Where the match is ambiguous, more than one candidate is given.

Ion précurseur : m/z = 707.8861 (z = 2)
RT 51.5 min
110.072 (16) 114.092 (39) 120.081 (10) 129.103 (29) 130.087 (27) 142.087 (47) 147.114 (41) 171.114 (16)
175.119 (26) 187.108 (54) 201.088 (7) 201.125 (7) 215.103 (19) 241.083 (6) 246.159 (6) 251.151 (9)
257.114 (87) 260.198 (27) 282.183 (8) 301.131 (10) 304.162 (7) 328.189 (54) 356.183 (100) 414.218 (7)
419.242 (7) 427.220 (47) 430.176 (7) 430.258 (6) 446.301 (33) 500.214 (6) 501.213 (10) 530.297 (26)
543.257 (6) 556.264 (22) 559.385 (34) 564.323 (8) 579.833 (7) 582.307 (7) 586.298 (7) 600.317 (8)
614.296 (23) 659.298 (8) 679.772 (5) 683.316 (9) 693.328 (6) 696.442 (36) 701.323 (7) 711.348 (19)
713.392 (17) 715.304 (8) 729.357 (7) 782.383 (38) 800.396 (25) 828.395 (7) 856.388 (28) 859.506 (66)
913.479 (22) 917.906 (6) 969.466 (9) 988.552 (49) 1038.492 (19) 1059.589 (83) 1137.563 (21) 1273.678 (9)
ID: (+42.01)-VDVAEYHLSVIK
Estimated probability: 99%
Runners-up: none in contention
Elemental formula: C65H103N15O20; Precursor error: +5.1 ppm; Intensity explained: 79%; Backbone bonds with an ion: 10 of 11; Neutral mass: 1413.758 Da
Interpreted peaks: y1 at 147.114; y2 at 260.198; y4 at 446.301; y5 at 559.385; y6 at 696.442; y7 at 859.506; y7(2+) at 430.258; y8 at 988.552; y9 at 1059.589; y9(2+) at 530.297; y10(2+) at 579.833; y11 at 1273.678; b1 at 142.087; b2 at 257.114; b3 at 356.183; b4 at 427.220; b5 at 556.264; b7 at 856.388; b8 at 969.466; y1-H2O at 129.103; y1-NH3 at 130.087; b6-H2O at 701.323; b9-H2O at 1038.492; b10-H2O at 1137.563; a1 at 114.092; a3 at 328.189; a7 at 828.395; int. VA at 171.114; int. SV at 187.108; int. AE at 201.088; int. LS at 201.125; int. DV at 215.103; int. HL at 251.151; int. YH at 301.131; int. YHL at 414.218; int. EYH at 430.176; int. AEYH at 501.213; int. EYHL at 543.257; imm. H at 110.072

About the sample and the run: The origin of the sample is Homo sapiens. MS2 fragmentation method: HCD.